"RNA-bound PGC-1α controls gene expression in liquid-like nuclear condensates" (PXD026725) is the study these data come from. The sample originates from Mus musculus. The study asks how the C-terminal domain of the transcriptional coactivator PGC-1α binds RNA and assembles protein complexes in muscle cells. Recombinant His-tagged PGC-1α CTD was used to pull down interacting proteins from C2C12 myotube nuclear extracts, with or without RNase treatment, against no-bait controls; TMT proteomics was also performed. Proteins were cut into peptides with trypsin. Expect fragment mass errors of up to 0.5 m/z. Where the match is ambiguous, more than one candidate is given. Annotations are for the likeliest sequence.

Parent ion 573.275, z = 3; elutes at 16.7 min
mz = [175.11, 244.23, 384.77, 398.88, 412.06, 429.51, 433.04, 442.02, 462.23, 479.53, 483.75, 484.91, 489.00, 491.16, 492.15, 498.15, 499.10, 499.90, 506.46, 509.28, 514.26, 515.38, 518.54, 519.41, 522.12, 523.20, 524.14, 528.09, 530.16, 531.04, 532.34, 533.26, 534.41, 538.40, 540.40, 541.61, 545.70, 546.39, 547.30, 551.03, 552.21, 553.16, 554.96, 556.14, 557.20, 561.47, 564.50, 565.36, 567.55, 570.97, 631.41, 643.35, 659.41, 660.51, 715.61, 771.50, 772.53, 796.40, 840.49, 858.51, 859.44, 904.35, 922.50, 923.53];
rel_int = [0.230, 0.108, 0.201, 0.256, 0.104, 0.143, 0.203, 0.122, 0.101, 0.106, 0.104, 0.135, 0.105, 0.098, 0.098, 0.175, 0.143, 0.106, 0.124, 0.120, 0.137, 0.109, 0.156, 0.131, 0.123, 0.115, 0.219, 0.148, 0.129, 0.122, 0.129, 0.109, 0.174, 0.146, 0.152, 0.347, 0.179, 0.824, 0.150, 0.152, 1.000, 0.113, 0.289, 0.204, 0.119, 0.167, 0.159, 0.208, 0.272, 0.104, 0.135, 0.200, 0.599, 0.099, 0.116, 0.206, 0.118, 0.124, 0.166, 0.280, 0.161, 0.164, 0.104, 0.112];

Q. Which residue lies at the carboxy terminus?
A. Arginine, symbol R.

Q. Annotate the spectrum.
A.
546.39: b4+
659.41: b5+
567.55: parent-H2O+++
398.88: b6++
175.11: y1+
547.30: b4+ 13C
796.40: b6+
506.46: b8++
922.50: y7+
570.97: b9++
660.51: b5+ 13C

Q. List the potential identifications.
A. RMEELHSQEM[Oxidation]QKR
Confidence in the match: 99%
Alternative assignments: -

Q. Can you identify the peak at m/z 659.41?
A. mz=659.41; ion=b5+; description=the first 5 residues (RMEEL), charge 1+

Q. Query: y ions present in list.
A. y1 and y7.

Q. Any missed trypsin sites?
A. Yes, 2; the enzyme did not cut after R1 and K12.